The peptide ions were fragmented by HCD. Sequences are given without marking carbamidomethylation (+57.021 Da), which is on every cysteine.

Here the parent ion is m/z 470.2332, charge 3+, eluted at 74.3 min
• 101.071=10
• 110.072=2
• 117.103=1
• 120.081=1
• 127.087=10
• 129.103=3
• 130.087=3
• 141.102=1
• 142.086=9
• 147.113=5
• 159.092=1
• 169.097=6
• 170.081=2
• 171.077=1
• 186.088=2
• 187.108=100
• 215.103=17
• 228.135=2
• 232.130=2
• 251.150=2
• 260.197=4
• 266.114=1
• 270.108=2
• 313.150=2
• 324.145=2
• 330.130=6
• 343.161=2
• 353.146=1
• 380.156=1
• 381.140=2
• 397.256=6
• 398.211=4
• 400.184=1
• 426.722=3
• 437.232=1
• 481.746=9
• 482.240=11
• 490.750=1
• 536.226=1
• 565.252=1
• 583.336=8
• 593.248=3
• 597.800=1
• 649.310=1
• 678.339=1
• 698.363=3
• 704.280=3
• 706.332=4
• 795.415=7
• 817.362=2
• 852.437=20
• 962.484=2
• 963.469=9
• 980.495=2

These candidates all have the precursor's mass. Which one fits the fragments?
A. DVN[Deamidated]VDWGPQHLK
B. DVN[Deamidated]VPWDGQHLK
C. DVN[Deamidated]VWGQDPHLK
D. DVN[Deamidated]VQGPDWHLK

It is D, DVN[Deamidated]VQGPDWHLK. Match counts for b and y ions: 8 for A, 8 for B, 8 for C and 14 for D.

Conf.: 0.99
Ions assigned: Q immonium 101.071; H immonium 110.072; y1-H2O 129.103; y1-NH3 130.087; y1 147.113; W immonium 159.092; internal QG 186.088; a2 187.108; b2 215.103; internal VQ 228.135; internal HL 251.150; y2 260.197; internal GPD 270.108; internal WH 324.145; b3 330.130; internal N[Deamidated]VQ 343.161; y3 397.256; y6^2+ 398.211; internal N[Deamidated]VQG 400.184; y7^2+ 426.722; internal WHL 437.232; y8-H2O^2+ 481.746; y8-NH3^2+ 482.240; y8^2+ 490.750; internal PDWH 536.226; y4 583.336; y10^2+ 597.800; internal PDWHL 649.310; y5 698.363; y6 795.415; y7 852.437; y8-H2O 962.484; y8-NH3 963.469; y8 980.495